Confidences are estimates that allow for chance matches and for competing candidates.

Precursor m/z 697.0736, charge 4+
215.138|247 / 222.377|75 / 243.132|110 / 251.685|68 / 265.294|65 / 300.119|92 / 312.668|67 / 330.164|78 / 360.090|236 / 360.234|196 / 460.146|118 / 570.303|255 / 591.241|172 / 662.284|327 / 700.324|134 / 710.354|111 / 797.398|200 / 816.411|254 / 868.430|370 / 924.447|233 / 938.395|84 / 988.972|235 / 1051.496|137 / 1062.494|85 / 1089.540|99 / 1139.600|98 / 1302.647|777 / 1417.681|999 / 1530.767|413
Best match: IEGAGM[+31.9898]AFESETIDYGTIAHNADGKR (85%)
Modifications: dioxidation on M6 | Molecular formula: C117H181N33O44S | Monoisotopic mass: 2784.2661 Da | Explained intensity: 81% | Bond coverage: 13 of 25 | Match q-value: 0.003 | Source protein: DUF1573 domain-containing protein (Fjoh_1722, A5FJ62) | Position in protein: 36-61 | Protein's organism: Flavobacterium johnsoniae
Identified fragments:
215.138|247 (a2) / 222.377|75 (unassigned) / 243.132|110 (b2) / 251.685|68 (unassigned) / 265.294|65 (unassigned) / 300.119|92 (unassigned) / 312.668|67 (unassigned) / 330.164|78 (internal-TID) / 360.090|236 (unassigned) / 360.234|196 (y3) / 460.146|118 (unassigned) / 570.303|255 (y11++) / 591.241|172 (b6) / 662.284|327 (b7) / 700.324|134 (unassigned) / 710.354|111 (unassigned) / 797.398|200 (y7) / 816.411|254 (y15++) / 868.430|370 (y8) / 924.447|233 (y17++) / 938.395|84 (b9) / 988.972|235 (y18++) / 1051.496|137 (unassigned) / 1062.494|85 (y19++) / 1089.540|99 (unassigned) / 1139.600|98 (y11) / 1302.647|777 (y12) / 1417.681|999 (y13) / 1530.767|413 (y14)

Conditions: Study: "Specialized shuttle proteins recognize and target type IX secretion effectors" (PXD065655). Sample species: Flavobacterium johnsoniae. Sample conditions: strain: CJ1827 (streptomycin-resistant derivative of ATCC 17061); material: cell lysate; medium: Casitone Yeast Extract (CYE); extract: anti-GFP co-immunoprecipitation after DSSO cross-linking. Digest: trypsin. Analysis was carried out on Q Exactive Plus. The software merged each recognised isotope cluster into one peak at charge 1.